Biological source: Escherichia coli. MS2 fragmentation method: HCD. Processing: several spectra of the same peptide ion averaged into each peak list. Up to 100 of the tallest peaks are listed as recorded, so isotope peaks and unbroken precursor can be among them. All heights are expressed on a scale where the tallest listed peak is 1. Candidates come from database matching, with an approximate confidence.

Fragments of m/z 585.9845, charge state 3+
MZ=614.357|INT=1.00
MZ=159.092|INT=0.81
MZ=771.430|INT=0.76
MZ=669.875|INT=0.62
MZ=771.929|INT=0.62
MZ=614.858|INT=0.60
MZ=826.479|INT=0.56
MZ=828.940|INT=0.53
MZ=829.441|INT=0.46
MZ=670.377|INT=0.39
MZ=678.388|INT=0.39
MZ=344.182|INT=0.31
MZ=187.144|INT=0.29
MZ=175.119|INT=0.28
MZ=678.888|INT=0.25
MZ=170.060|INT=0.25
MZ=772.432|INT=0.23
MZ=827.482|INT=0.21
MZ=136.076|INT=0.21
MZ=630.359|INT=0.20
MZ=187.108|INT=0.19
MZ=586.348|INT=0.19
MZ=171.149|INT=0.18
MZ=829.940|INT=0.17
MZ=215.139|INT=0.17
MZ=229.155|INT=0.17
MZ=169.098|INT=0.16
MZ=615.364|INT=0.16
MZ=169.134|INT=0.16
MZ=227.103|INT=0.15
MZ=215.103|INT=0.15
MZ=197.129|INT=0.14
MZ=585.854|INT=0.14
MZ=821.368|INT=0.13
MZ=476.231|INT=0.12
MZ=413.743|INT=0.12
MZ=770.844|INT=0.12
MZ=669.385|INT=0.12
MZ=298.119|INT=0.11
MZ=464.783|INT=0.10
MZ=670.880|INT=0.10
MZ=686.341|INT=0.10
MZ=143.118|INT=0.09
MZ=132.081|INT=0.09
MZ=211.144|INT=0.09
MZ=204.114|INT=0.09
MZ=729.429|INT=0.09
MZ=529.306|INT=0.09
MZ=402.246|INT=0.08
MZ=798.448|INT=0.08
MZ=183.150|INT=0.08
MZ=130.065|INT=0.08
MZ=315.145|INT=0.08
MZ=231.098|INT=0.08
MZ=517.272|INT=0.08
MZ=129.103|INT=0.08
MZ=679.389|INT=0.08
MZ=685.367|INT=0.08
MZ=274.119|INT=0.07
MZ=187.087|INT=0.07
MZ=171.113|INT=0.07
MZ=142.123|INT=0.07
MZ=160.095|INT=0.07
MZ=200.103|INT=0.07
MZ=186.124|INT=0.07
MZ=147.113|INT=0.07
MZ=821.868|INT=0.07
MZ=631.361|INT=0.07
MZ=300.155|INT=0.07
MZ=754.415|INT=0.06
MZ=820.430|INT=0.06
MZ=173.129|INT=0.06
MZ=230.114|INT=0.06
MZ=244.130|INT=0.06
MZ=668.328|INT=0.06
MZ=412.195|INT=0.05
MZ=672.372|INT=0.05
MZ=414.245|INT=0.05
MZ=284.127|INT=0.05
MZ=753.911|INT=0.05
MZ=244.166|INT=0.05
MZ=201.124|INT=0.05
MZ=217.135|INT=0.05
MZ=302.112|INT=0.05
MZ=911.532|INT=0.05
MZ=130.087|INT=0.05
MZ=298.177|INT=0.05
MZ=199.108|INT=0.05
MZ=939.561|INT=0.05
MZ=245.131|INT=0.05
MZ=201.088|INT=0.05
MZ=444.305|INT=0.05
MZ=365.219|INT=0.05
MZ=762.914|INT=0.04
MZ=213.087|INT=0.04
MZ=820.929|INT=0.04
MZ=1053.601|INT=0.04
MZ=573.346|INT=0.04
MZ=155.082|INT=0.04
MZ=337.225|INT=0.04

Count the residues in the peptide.
Residues: 14.

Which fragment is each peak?
175.119 y1; 444.305 y3; 573.346 y4; 464.783 y7 2+; 529.306 y8 2+; 614.357 y10 2+; 678.388 y11 2+; 771.430 y12 2+; 828.940 y13 2+; 215.103 b2; 685.367 y5-NH3; 798.448 y6-NH3; 911.532 y7-NH3; 669.385 y11-H2O 2+; 669.875 y11-NH3 2+; 762.914 y12-NH3 2+; 820.430 y13-NH3 2+; 187.108 a2; 143.118 int. GL-CO; 171.113 int. GL; 274.119 int. DW-CO; 300.155 int. GLE; 302.112 int. DW; 315.145 int. WQ; 159.092 W immonium; 160.095 W immonium iso1; 614.858 y10 2+ iso1; 615.364 y10 2+ iso2; 670.377 y11-NH3 2+ iso1; 670.880 y11-NH3 2+ iso2; 678.888 y11 2+ iso1; 679.389 y11 2+ iso2; 771.929 y12 2+ iso1; 772.432 y12 2+ iso2; 820.929 y13-NH3 2+ iso1; 829.441 y13 2+ iso1; 829.940 y13 2+ iso2

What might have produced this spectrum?
1. VDWQGLEIIEEIRR (0.99)

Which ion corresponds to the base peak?
At m/z 614.357 the ion is y10 2+, which denotes the last 10 residues (GLEIIEEIRR), charge 2+.

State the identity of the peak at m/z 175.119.
m/z 175.119 corresponds to y1, i.e. the last residue (R), charge 1+.

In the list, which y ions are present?
y1, y3, y4, y7, y8, y10, y11, y12 and y13.

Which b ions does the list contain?
b2.